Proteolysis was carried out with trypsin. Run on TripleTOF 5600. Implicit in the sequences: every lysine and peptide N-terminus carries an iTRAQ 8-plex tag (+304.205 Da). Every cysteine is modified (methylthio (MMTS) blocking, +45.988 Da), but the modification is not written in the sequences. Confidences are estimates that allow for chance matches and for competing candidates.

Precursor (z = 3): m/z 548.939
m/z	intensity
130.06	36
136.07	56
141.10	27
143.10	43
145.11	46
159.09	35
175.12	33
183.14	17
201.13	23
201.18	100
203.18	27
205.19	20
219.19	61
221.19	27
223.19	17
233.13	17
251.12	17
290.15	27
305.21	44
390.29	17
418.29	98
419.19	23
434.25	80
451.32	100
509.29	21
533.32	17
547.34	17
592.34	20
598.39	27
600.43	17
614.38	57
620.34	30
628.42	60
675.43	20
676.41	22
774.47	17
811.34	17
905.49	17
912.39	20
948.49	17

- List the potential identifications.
  EWLTNFMEDR
Conf.: confident

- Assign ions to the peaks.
  175.12 is y1 +R, 290.15 is y2 +D, 419.19 is y3 +E, 811.34 is y6 +NFM, 912.39 is y7 +T, 434.25 is b1 +E, 620.34 is b2 +W, 592.34 is a2, 159.09 is imm(W)

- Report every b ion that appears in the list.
  b1 and b2.